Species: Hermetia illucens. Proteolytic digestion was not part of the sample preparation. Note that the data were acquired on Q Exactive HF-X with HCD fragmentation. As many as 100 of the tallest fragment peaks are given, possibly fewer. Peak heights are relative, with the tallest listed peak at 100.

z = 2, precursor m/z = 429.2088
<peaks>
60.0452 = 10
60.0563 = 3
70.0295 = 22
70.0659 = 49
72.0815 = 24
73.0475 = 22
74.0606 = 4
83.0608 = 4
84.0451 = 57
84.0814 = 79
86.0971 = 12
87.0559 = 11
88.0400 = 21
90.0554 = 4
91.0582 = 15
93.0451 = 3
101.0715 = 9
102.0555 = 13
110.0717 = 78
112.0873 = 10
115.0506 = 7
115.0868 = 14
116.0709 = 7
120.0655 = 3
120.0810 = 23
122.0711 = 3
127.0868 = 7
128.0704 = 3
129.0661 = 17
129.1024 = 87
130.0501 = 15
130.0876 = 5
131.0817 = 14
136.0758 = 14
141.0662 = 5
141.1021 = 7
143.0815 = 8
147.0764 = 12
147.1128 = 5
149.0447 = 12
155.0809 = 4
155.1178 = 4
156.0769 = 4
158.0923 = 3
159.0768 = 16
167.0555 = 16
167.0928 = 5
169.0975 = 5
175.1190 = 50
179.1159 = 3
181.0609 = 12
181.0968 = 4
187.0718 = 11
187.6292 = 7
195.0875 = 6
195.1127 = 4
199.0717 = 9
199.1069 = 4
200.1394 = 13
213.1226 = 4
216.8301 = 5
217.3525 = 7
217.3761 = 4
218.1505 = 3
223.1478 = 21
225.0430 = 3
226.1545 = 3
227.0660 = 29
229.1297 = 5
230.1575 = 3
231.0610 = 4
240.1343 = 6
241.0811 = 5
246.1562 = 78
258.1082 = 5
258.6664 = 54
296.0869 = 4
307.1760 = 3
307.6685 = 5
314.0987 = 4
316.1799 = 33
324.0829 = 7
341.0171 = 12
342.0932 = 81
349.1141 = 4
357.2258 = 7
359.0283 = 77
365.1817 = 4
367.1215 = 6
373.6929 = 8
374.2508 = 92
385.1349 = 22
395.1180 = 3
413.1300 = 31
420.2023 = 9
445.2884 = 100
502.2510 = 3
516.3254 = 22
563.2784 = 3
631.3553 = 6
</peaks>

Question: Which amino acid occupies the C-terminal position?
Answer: R, arginine.

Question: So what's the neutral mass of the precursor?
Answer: 856.403 Da, calculated as (m/z − 1.00728) × 2.

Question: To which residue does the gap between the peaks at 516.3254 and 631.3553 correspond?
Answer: Peak-to-peak difference 115.0299; matches aspartate (D), residue mass 115.0269.

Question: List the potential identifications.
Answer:
  [-17.0265]-QDDAAKAR, probability 0.99

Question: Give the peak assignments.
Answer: 84.0451 is a1 | 84.0814 is Imm-K-NH3 | 88.0400 is Imm-D | 101.0715 is Imm-Q | 112.0873 is Imm-R-NH3 | 115.0868 is AA-CO internal | 143.0815 is AA internal | 158.0923 is y1-NH3 | 159.0768 is DA-CO internal | 175.1190 is y1 | 187.0718 is DA internal | 199.0717 is a2 | 200.1394 is AK internal | 223.1478 is y4++ | 227.0660 is b2 | 229.1297 is y2-NH3 | 231.0610 is DD internal | 246.1562 is y2 | 258.1082 is DAA internal | 258.6664 is y5++ | 307.1760 is y6-H2O++ | 307.6685 is y6-NH3++ | 314.0987 is a3 | 316.1799 is y6++ | 324.0829 is b3-H2O | 342.0932 is b3 | 357.2258 is y3-NH3 | 365.1817 is y7-NH3++ | 373.6929 is y7++ | 374.2508 is y3 | 385.1349 is a4 | 395.1180 is b4-H2O | 413.1300 is b4 | 420.2023 is prec-H2O++ | 445.2884 is y4 | 516.3254 is y5 | 631.3553 is y6

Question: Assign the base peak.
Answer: You are looking at y4 at m/z 445.2884, which corresponds to the last 4 residues (AKAR), charge 1+.

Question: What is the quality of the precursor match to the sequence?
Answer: The expected m/z is 429.2092, making the error -1.0 ppm.

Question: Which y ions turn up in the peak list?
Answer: y1, y2, y3, y4, y5, y6 and y7.